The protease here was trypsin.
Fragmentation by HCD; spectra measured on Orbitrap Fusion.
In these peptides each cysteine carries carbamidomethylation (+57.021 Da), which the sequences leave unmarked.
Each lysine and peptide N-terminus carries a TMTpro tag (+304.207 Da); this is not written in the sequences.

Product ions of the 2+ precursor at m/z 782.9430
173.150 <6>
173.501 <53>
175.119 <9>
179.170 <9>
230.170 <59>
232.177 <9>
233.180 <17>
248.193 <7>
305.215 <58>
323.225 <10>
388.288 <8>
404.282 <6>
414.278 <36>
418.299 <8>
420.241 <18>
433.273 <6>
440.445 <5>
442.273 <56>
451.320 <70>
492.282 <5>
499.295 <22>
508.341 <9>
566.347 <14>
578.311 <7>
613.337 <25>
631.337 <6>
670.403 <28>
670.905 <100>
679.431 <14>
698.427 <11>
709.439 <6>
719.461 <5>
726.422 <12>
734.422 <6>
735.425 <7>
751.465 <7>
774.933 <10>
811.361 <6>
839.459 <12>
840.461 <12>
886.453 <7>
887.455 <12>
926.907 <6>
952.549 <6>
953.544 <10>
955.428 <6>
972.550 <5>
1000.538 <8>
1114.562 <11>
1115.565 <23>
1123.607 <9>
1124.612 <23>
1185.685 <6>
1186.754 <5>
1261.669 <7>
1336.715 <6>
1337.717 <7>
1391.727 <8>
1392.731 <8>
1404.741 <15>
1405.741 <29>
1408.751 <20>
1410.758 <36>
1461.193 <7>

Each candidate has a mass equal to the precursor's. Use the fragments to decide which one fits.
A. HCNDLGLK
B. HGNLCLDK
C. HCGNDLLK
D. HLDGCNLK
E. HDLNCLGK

Select B (HGNLCLDK). b and y ions that find a matching peak: 4 for A, 12 for B, 4 for C, 4 for D and 5 for E.

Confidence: 99%
Marked peaks:
intact tag 305.215
a1 414.278
b1 442.273
y1 451.320
b2 499.295
y2 566.347
b3 613.337
y3 679.431
a4 698.427
b4 726.422
y4 839.459
y4 iso1 840.461
b5 886.453
y5 952.549
b7 1114.562
y7 1123.607